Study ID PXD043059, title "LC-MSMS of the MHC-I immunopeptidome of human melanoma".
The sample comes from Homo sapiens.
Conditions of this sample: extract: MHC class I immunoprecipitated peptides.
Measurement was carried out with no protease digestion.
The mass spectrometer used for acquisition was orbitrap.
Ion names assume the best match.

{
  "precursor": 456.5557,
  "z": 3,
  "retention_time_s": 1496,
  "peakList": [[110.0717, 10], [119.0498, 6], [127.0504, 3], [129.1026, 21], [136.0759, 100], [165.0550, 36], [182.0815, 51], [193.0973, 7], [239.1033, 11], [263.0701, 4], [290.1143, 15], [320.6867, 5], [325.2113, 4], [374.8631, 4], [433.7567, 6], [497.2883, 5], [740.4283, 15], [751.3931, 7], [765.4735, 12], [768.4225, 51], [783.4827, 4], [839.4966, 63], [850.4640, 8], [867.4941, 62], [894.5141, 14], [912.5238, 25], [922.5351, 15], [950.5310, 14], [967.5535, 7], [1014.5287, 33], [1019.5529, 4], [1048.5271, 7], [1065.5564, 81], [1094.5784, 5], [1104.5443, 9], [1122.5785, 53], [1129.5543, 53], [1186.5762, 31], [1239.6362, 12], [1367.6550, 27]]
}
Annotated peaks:
182.0815: y1
239.1033: y2
320.6867: b5++
768.4225: b6
867.4941: b7
1014.5287: b8
1129.5543: b9
1186.5762: b10
751.3931: b6-NH3
850.4640: b7-NH3
950.5310: b8-CH4SO
1065.5564: b9-CH4SO
1122.5785: b10-CH4SO
740.4283: a6
839.4966: a7
1367.6550: parent
263.0701: internal-M(ox)D
136.0759: Imm-Y
Peptide call: RVRNNQVM(ox)DGY
Estimated confidence: very strong
PTMs: oxidation on M8; Precursor error: +3.0 ppm; Share of listed intensity explained: 74%; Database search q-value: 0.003; Protein's organism: Homo sapiens